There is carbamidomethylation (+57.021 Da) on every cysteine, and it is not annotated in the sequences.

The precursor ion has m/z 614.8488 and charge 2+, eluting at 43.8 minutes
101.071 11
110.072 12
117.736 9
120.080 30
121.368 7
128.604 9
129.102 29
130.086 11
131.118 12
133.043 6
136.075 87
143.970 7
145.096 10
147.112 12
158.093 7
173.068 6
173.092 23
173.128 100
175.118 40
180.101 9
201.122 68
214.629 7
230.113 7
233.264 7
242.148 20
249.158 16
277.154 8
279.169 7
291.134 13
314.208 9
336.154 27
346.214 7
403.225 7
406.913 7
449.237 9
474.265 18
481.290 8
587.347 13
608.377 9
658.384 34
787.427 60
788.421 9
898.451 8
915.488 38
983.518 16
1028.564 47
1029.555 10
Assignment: TVIQEALALDR
Assignment confidence: 99%
Calculated mass: 1227.6823 Da
Matched intensity: 53%
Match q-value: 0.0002
From protein: Serine/threonine-protein kinase 11-interacting protein (STK11IP, Q8N1F8)
Protein positions: 1078-1088
Stretches of unproven order: T1-V2, L9-D10
Matched peaks: 101.071 imm Q; 158.093 y1-NH3; 173.128 a2; 175.118 y1; 201.122 b2; 242.148 internal IQ; 314.208 b3; 403.225 y3; 449.237 y8-H2O 2+; 474.265 y4; 587.347 y5; 658.384 y6; 787.427 y7; 898.451 y8-NH3; 915.488 y8; 1028.564 y9

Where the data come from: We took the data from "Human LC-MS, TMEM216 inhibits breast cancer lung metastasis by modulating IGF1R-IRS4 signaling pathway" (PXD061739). Sample: Homo sapiens. Anti-Flag affinity purification from Flag-TMEM216 293FT cell extracts, SDS-PAGE with Coomassie staining, band excision, trypsin digestion, nanoLC-MS/MS on Q Exactive, MASCOT search. Sample details: strain: 293FT; material: cells; genotype: Flag-TMEM216 expression; treatment: Flag pull-down, bait TMEM216; extract: anti-Flag affinity eluate, SDS-PAGE gel band. Digest: trypsin. Spectra were recorded on Q Exactive using HCD fragmentation.